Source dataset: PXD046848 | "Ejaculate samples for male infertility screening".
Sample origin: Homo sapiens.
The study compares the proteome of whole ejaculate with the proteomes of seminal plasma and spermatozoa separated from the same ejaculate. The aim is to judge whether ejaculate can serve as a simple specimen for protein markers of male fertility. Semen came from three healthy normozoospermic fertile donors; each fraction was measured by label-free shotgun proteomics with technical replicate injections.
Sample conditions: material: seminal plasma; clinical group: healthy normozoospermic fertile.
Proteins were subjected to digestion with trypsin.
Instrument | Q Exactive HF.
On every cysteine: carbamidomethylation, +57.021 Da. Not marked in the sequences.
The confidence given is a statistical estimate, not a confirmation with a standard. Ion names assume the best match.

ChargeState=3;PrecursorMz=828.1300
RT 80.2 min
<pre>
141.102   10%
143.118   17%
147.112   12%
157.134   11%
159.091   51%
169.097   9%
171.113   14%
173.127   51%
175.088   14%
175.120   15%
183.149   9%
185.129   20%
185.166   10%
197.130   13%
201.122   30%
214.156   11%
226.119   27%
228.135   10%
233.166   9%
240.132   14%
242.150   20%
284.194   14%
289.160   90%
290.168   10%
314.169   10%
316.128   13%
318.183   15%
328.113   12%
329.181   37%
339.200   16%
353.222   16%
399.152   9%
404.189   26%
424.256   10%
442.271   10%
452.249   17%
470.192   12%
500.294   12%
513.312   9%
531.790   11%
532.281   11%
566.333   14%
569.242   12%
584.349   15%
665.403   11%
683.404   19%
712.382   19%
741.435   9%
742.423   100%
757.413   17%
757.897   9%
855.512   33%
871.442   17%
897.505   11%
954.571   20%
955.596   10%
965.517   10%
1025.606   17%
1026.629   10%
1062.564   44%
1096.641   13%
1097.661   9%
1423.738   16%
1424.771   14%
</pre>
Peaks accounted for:
- y1 +K, 147.11
- y8, 965.52
- y9 +P, 1062.56
- y9^2, 531.79
- y14^2, 757.41
- b2 +GL, 171.11
- b3 +F, 318.18
- b5-H2O, 500.29
- a2, 143.12
- W immonium, 159.09
Assignment: GLFISLPQLPPSAVPAEFAWTIK (highly likely, 90%)
Molecular formula: C121H184N26O30
Calculated monoisotopic mass: 2481.3672 Da
Error: +0.4 ppm
Taxon: Homo sapiens
Order taken from the database: G1-L2, I4-L9, P10-V14, A16-I22